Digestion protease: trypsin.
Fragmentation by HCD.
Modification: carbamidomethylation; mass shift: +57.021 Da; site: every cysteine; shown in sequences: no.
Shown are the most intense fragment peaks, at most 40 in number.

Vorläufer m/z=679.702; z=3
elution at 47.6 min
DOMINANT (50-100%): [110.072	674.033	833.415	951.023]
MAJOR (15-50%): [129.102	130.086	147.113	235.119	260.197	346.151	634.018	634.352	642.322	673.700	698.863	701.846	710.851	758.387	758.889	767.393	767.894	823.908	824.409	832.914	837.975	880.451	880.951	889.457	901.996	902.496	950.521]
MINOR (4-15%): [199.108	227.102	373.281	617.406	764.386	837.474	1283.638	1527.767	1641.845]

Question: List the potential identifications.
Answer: HPEYNRPLLANDLMLIK - 99%

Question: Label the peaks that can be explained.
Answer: 110.072: H immonium; 951.023: y16++ isotope; 674.033: prec-NH3+++; 833.415: b14++ isotope; 235.119: b2+; 950.521: y16++; 767.894: b13++ isotope; 824.409: b14-H2O++ isotope; 710.851: b12++; 767.393: b13++; 673.700: prec-H2O+++; 823.908: b14-H2O++; 147.113: y1+; 832.914: b14++; 701.846: b12-H2O++; 634.352: y16+++ isotope; 260.197: y2+; 880.951: b15-H2O++ isotope; 902.496: y15++ isotope; 758.889: b13-H2O++ isotope; 130.086: y1-NH3+; 758.387: b13-H2O++; 880.451: b15-H2O++; 889.457: b15++; 634.018: y16+++; 901.996: y15++; 129.102: y1-H2O+; 837.975: y14++ isotope; 346.151: b3-H2O+; 837.474: y14++; 373.281: y3+; 617.406: y5+; 227.102: internal-PE; 199.108: internal-PE-CO